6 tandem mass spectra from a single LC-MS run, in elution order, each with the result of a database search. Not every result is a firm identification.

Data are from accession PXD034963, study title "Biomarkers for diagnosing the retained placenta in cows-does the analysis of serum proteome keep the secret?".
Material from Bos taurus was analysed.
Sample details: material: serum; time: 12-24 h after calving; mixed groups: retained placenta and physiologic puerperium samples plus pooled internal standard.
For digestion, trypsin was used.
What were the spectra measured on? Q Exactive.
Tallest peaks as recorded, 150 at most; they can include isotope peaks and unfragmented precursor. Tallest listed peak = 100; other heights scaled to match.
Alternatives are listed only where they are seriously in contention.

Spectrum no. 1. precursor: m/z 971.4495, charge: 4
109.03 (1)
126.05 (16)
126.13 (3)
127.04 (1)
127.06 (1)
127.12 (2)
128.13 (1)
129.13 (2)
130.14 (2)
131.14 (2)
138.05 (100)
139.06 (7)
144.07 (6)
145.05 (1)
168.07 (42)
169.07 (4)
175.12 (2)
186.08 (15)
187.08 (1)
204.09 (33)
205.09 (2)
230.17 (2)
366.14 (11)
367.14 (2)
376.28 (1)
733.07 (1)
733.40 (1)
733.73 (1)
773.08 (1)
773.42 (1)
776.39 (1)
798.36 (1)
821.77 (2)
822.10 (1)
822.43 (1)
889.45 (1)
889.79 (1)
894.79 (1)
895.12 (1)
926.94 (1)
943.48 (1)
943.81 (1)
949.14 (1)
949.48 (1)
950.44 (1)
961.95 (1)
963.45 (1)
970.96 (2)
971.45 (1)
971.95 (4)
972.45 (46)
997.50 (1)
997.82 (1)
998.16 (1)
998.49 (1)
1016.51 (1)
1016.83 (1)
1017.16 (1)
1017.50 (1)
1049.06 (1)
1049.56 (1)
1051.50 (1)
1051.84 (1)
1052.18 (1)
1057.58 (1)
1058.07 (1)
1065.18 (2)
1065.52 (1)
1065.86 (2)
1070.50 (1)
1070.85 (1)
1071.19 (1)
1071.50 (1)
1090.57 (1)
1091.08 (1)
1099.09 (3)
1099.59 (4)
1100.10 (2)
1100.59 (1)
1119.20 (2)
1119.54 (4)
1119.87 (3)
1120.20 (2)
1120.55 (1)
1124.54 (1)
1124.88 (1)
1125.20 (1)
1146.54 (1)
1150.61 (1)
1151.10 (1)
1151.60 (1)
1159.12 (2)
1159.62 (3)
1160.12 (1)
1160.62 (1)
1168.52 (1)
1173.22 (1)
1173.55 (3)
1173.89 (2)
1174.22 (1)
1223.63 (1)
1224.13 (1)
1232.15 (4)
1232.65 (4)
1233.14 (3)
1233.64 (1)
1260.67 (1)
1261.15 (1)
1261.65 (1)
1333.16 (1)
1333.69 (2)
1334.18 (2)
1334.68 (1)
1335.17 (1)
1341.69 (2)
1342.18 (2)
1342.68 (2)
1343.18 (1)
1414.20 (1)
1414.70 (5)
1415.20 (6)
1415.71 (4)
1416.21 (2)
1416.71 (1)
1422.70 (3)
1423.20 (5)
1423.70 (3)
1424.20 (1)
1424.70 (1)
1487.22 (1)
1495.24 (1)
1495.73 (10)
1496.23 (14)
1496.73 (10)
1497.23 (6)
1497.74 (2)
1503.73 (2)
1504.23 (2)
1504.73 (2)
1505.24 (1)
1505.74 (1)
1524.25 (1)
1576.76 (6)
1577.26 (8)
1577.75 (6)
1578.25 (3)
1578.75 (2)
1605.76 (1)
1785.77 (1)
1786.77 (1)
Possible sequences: none found

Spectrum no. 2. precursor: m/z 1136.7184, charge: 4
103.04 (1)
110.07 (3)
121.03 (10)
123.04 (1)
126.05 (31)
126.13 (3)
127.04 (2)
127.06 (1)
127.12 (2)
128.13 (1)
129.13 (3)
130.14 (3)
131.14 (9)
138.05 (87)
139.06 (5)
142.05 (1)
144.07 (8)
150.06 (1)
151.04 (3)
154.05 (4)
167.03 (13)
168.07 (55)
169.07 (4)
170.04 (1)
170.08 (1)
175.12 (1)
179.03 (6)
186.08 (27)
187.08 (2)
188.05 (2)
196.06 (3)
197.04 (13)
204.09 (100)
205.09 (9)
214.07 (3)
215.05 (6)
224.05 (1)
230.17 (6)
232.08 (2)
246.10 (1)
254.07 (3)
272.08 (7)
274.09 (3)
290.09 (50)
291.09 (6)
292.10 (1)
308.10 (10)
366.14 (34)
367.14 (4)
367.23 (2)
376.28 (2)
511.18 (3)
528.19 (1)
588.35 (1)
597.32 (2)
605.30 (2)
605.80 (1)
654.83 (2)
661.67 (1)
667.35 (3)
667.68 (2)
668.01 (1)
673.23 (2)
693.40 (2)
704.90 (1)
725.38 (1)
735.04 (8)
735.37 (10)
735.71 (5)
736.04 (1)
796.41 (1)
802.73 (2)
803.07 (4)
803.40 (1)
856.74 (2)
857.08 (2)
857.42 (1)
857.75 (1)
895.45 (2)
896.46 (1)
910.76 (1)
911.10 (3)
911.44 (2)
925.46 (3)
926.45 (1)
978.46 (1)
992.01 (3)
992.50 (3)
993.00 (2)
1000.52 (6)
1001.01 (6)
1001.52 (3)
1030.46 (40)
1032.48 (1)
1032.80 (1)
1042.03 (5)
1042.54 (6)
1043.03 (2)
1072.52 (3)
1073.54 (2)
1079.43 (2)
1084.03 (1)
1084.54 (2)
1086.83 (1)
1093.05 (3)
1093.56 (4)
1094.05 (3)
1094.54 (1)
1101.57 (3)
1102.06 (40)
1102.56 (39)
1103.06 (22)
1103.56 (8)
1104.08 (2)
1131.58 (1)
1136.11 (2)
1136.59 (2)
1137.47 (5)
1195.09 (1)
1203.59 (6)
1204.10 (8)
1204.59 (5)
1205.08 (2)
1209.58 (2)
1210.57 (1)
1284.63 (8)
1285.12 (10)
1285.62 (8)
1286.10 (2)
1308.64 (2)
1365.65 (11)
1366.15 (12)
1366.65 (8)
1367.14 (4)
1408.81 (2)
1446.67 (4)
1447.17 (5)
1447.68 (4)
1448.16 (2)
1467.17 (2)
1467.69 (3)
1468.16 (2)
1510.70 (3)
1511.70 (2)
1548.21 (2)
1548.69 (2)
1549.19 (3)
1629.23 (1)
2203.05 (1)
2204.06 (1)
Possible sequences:
1. [TMT6plex]-HTEQAEFHVSDNK[TMT6plex], glycosylated (about 2544 Da of glycan, composition uncertain) (90%)
Assigned peaks:
110.07  imm. H
126.13  reporter
127.12  reporter
128.13  reporter
129.13  reporter
130.14  reporter
131.14  reporter
138.05  ox HexNAc fragment
139.06  ox HexNAc fragment iso1
144.07  ox HexNAc fragment
168.07  ox HexNAc-2H2O
169.07  ox HexNAc-2H2O iso1
186.08  ox HexNAc-H2O
187.08  ox HexNAc-H2O iso1
204.09  ox HexNAc
205.09  ox HexNAc iso1
230.17  cleaved tag
290.09  ox NeuGc-H2O
291.09  ox NeuGc-H2O iso1
308.10  ox NeuGc
366.14  ox HexHexNAc
367.14  ox HexHexNAc iso1
367.23  b1
376.28  y1
528.19  ox Hex2HexNAc
597.32  b3
605.30  b8++
605.80  b8++ iso1
654.83  b9++
667.35  Y0+++
667.68  Y0+++ iso1
668.01  Y0+++ iso2
725.38  b4
735.04  Y1+++
735.37  Y1+++ iso1
735.71  Y1+++ iso2
736.04  Y1+++ iso3
796.41  b5
802.73  Y2+++
803.07  Y2+++ iso1
803.40  Y2+++ iso2
856.74  Y3+++
857.08  Y3+++ iso1
857.42  Y3+++ iso2
857.75  Y3+++ iso3
910.76  Y4+++
911.10  Y4+++ iso1
911.44  Y4+++ iso2
925.46  b6
926.45  b6 iso1
1000.52  Y0++
1001.01  Y0++ iso1
1001.52  Y0++ iso2
1072.52  b7
1102.06  Y1++
1102.56  Y1++ iso1
1103.06  Y1++ iso2
1103.56  Y1++ iso3
1203.59  Y2++
1204.10  Y2++ iso1
1204.59  Y2++ iso2
1205.08  Y2++ iso3
1209.58  b8
1284.63  Y3++
1285.12  Y3++ iso1
1285.62  Y3++ iso2
1308.64  b9
1365.65  Y4++
1366.15  Y4++ iso1
1366.65  Y4++ iso2
1367.14  Y4++ iso3
1446.67  Y5++
1447.17  Y5++ iso1
1447.68  Y5++ iso2
1510.70  b11
1511.70  b11 iso1

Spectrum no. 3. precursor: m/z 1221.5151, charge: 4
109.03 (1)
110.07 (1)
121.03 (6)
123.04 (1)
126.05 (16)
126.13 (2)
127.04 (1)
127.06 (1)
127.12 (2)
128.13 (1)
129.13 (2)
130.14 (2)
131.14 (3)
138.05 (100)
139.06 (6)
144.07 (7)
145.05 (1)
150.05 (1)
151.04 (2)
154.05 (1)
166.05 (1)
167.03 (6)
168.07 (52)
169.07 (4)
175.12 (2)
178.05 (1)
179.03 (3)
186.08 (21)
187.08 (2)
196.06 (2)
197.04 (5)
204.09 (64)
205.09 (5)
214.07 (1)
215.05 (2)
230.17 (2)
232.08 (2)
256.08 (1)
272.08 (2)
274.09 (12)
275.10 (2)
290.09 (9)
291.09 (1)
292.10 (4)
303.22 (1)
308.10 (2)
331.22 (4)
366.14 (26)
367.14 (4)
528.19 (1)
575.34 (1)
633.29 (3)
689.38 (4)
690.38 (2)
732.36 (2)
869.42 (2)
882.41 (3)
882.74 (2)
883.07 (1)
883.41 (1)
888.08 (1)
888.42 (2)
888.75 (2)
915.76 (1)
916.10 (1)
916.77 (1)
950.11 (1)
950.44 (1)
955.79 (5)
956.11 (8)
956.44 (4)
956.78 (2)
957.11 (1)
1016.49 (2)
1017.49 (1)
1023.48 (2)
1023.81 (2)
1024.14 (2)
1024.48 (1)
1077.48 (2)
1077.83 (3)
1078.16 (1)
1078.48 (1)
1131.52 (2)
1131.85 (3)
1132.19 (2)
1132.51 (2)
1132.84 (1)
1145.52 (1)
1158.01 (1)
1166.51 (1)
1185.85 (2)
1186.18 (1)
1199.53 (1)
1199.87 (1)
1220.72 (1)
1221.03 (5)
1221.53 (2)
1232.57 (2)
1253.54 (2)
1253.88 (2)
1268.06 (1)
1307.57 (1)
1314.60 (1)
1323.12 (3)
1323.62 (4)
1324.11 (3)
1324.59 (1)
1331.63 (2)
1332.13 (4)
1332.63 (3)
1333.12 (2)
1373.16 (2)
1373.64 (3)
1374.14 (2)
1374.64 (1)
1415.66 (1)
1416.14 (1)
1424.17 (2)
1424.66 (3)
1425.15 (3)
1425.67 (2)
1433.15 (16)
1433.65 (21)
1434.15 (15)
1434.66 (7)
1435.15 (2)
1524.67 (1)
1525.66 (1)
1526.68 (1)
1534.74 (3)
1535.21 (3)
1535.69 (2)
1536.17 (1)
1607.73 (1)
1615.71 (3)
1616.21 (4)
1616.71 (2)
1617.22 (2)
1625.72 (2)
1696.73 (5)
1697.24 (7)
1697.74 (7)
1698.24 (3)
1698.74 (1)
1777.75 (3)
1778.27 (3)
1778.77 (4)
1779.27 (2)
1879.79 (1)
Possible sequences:
1. [TMT6plex]-TPFNPN[Glycan:HexNAc4Hex5NeuAc1NeuGc1]HTYESEFHVSQNER (90%)
Assigned peaks:
110.07  imm. H
126.13  reporter
127.12  reporter
128.13  reporter
129.13  reporter
130.14  reporter
131.14  reporter
138.05  ox HexNAc fragment
139.06  ox HexNAc fragment iso1
144.07  ox HexNAc fragment
168.07  ox HexNAc-2H2O
169.07  ox HexNAc-2H2O iso1
175.12  y1
186.08  ox HexNAc-H2O
187.08  ox HexNAc-H2O iso1
204.09  ox HexNAc
205.09  ox HexNAc iso1
230.17  cleaved tag
274.09  ox NeuAc-H2O
275.10  ox NeuAc-H2O iso1
290.09  ox NeuGc-H2O
291.09  ox NeuGc-H2O iso1
292.10  ox NeuAc
303.22  a1
308.10  ox NeuGc
331.22  b1
366.14  ox HexHexNAc
367.14  ox HexHexNAc iso1
528.19  ox Hex2HexNAc
633.29  y5
689.38  b4
690.38  b4 iso1
732.36  y6
869.42  y7
955.79  Y1+++
956.11  Y1+++ iso1
956.44  Y1+++ iso2
956.78  Y1+++ iso3
1016.49  y8
1017.49  y8 iso1
1023.48  Y2+++
1023.81  Y2+++ iso1
1024.14  Y2+++ iso2
1024.48  Y2+++ iso3
1077.48  Y3+++
1131.52  Y4+++
1131.85  Y4+++ iso1
1132.19  Y4+++ iso2
1232.57  y10
1331.63  Y0++
1332.13  Y0++ iso1
1332.63  Y0++ iso2
1433.15  Y1++
1433.65  Y1++ iso1
1434.15  Y1++ iso2
1434.66  Y1++ iso3
1534.74  Y2++
1615.71  Y3++
1616.21  Y3++ iso1
1616.71  Y3++ iso2
1617.22  Y3++ iso3
1625.72  y13
1696.73  Y4++
1697.24  Y4++ iso1
1697.74  Y4++ iso2
1698.24  Y4++ iso3

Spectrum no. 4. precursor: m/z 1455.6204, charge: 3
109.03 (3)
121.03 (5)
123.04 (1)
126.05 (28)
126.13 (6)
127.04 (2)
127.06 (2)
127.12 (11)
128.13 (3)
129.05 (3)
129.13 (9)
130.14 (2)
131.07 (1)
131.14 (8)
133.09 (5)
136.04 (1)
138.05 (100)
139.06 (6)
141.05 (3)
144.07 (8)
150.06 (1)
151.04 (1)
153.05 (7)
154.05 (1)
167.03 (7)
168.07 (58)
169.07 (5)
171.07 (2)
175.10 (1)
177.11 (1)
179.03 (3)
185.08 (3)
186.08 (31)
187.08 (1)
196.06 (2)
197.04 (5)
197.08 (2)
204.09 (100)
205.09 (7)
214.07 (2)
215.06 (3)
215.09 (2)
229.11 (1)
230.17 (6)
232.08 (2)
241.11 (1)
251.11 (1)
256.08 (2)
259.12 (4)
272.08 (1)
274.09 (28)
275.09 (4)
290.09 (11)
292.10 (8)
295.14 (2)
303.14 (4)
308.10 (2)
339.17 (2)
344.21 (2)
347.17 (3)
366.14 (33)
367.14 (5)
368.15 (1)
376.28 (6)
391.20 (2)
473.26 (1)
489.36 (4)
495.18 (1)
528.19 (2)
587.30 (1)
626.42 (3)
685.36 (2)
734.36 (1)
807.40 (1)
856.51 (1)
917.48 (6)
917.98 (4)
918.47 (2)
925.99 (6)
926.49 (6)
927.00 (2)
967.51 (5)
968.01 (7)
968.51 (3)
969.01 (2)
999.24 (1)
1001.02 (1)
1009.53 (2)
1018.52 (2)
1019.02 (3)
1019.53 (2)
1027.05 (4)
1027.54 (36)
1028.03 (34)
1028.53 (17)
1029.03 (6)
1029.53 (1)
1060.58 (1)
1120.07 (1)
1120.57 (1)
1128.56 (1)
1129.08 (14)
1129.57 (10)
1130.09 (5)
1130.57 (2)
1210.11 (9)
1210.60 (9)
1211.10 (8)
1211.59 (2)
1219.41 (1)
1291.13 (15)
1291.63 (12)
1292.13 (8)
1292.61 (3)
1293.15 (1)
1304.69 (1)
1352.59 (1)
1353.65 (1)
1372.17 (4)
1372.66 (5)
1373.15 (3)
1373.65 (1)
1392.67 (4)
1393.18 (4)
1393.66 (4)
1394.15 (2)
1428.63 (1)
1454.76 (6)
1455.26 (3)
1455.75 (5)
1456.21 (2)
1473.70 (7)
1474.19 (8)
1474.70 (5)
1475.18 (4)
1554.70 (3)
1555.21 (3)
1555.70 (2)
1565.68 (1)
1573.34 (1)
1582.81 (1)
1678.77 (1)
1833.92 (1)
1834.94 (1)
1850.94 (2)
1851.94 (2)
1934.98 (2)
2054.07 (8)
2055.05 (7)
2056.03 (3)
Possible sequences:
1. [TMT6plex]-NENFN[Glycan:HexNAc4Hex5NeuAc2NeuGc1]FTEHLK[TMT6plex] via the M+2 peak (90%)
Assigned peaks:
126.13  reporter
127.12  reporter
128.13  reporter
129.13  reporter
130.14  reporter
131.14  reporter
138.05  ox HexNAc fragment
139.06  ox HexNAc fragment iso1
144.07  ox HexNAc fragment
168.07  ox HexNAc-2H2O
169.07  ox HexNAc-2H2O iso1
186.08  ox HexNAc-H2O
187.08  ox HexNAc-H2O iso1
204.09  ox HexNAc
205.09  ox HexNAc iso1
230.17  cleaved tag
274.09  ox NeuAc-H2O
275.09  ox NeuAc-H2O iso1
290.09  ox NeuGc-H2O
292.10  ox NeuAc
308.10  ox NeuGc
344.21  b1
366.14  ox HexHexNAc
367.14  ox HexHexNAc iso1
368.15  ox HexHexNAc iso2
376.28  y1
473.26  b2
489.36  y2
528.19  ox Hex2HexNAc
587.30  b3
626.42  y3
685.36  Y1+++
734.36  b4
856.51  y5
925.99  Y0++
926.49  Y0++ iso1
927.00  Y0++ iso2
1027.54  Y1++
1028.03  Y1++ iso1
1028.53  Y1++ iso2
1029.03  Y1++ iso3
1129.08  Y2++
1129.57  Y2++ iso1
1210.11  Y3++
1210.60  Y3++ iso1
1211.10  Y3++ iso2
1211.59  Y3++ iso3
1291.13  Y4++
1291.63  Y4++ iso1
1292.13  Y4++ iso2
1372.17  Y5++
2054.07  Y1

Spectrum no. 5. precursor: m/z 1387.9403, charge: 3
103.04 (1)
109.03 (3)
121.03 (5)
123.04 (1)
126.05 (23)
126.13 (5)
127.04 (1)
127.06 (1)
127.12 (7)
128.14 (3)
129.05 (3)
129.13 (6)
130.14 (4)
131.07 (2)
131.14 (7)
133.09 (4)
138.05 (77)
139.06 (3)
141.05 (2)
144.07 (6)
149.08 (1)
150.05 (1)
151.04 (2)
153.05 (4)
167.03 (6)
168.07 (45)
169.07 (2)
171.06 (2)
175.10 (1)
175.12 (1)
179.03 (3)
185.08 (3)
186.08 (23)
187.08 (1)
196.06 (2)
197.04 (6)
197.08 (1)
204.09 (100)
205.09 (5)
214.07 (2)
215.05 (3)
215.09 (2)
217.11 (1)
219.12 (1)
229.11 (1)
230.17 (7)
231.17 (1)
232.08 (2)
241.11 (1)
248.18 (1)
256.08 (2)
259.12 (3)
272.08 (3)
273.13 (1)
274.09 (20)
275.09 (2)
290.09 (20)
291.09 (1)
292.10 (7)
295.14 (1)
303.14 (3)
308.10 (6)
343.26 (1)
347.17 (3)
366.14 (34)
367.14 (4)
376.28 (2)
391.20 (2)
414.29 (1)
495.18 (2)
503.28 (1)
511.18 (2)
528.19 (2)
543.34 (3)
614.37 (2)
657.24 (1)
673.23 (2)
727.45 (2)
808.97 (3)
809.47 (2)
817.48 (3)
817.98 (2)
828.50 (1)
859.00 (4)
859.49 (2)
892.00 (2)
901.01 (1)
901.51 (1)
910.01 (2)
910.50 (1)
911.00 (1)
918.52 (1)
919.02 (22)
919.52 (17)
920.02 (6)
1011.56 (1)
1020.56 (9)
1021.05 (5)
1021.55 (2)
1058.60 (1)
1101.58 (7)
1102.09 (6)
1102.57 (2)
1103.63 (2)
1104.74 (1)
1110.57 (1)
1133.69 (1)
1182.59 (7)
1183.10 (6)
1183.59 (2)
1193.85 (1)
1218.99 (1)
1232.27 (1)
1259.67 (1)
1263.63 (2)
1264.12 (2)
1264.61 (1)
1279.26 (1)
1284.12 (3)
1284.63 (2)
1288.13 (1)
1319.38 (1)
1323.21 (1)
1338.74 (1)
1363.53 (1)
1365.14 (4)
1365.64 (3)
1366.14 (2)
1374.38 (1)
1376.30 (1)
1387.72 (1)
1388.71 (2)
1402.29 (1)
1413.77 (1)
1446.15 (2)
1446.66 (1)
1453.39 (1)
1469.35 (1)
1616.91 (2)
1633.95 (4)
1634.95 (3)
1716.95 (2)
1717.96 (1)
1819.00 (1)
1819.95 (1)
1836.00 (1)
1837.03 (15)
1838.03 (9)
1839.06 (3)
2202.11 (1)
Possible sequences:
1. [TMT6plex]-LAEALTTSQN[Glycan:HexNAc4Hex5NeuAc1NeuGc2]K[TMT6plex] (90%)
Assigned peaks:
126.13  reporter
127.12  reporter
128.14  reporter
129.13  reporter
130.14  reporter
131.14  reporter
138.05  ox HexNAc fragment
139.06  ox HexNAc fragment iso1
144.07  ox HexNAc fragment
168.07  ox HexNAc-2H2O
169.07  ox HexNAc-2H2O iso1
186.08  ox HexNAc-H2O
187.08  ox HexNAc-H2O iso1
204.09  ox HexNAc
205.09  ox HexNAc iso1
230.17  cleaved tag
231.17  cleaved tag iso1
274.09  ox NeuAc-H2O
275.09  ox NeuAc-H2O iso1
290.09  ox NeuGc-H2O
291.09  ox NeuGc-H2O iso1
292.10  ox NeuAc
308.10  ox NeuGc
343.26  b1
366.14  ox HexHexNAc
367.14  ox HexHexNAc iso1
376.28  y1
414.29  b2
528.19  ox Hex2HexNAc
543.34  b3
614.37  b4
657.24  ox HexHexNAcNeuAc
727.45  b5
817.48  Y0++
817.98  Y0++ iso1
919.02  Y1++
919.52  Y1++ iso1
920.02  Y1++ iso2
1020.56  Y2++
1101.58  Y3++
1102.09  Y3++ iso1
1263.63  Y5++
1264.12  Y5++ iso1
1264.61  Y5++ iso2
1633.95  Y0
1634.95  Y0 iso1
1837.03  Y1
1838.03  Y1 iso1

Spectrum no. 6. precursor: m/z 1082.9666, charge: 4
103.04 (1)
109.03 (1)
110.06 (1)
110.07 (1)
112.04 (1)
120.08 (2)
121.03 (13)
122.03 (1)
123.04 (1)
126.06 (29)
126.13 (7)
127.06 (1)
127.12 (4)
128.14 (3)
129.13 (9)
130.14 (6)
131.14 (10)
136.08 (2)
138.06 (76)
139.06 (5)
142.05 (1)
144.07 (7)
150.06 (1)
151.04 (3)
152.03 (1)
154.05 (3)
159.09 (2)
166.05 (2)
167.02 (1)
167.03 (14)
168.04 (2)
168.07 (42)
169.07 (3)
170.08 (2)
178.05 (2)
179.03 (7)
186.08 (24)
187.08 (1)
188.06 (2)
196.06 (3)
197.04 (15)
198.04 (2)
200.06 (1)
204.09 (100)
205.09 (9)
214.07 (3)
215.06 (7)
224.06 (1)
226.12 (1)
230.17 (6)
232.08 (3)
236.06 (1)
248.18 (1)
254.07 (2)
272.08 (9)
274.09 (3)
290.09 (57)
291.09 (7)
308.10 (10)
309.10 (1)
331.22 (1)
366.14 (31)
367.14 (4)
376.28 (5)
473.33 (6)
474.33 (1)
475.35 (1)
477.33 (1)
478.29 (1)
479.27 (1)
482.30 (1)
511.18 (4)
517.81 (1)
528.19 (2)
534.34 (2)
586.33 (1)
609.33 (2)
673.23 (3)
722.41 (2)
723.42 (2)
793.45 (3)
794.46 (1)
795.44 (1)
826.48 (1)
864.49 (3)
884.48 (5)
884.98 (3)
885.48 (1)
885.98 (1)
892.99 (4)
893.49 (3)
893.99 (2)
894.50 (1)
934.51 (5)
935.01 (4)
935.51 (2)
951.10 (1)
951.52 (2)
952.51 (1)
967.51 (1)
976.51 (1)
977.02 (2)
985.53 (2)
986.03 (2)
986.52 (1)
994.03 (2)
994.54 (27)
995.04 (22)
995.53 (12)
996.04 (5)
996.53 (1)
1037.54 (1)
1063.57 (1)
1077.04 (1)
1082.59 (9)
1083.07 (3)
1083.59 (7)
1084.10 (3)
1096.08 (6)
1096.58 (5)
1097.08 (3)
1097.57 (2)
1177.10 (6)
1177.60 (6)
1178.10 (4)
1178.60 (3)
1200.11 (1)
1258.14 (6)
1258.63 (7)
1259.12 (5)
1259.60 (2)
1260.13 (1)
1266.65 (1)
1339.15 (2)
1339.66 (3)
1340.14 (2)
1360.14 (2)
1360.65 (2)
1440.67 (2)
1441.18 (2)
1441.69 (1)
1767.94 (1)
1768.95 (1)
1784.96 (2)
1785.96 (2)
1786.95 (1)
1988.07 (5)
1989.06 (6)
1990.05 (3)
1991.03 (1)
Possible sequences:
1. [TMT6plex]-TFMLAASWN[Glycan:HexNAc4Hex5NeuGc3]GTK[TMT6plex] (90%)
Assigned peaks:
120.08  imm. F
126.13  reporter
127.12  reporter
128.14  reporter
129.13  reporter
130.14  reporter
131.14  reporter
138.06  ox HexNAc fragment
139.06  ox HexNAc fragment iso1
144.07  ox HexNAc fragment
159.09  imm. W
168.07  ox HexNAc-2H2O
169.07  ox HexNAc-2H2O iso1
186.08  ox HexNAc-H2O
187.08  ox HexNAc-H2O iso1
204.09  ox HexNAc
205.09  ox HexNAc iso1
230.17  cleaved tag
290.09  ox NeuGc-H2O
291.09  ox NeuGc-H2O iso1
308.10  ox NeuGc
309.10  ox NeuGc iso1
331.22  b1
366.14  ox HexHexNAc
367.14  ox HexHexNAc iso1
376.28  y1
478.29  b2
528.19  ox Hex2HexNAc
534.34  y3
609.33  b3
722.41  b4
793.45  b5
794.46  b5 iso1
864.49  b6
892.99  Y0++
893.49  Y0++ iso1
893.99  Y0++ iso2
894.50  Y0++ iso3
951.52  b7
994.54  Y1++
995.04  Y1++ iso1
995.53  Y1++ iso2
996.04  Y1++ iso3
1096.08  Y2++
1096.58  Y2++ iso1
1097.08  Y2++ iso2
1177.10  Y3++
1177.60  Y3++ iso1
1178.10  Y3++ iso2
1178.60  Y3++ iso3
1258.14  Y4++
1339.15  Y5++
1339.66  Y5++ iso1
1784.96  Y0
1785.96  Y0 iso1
1786.95  Y0 iso2
1988.07  Y1
1989.06  Y1 iso1
1990.05  Y1 iso2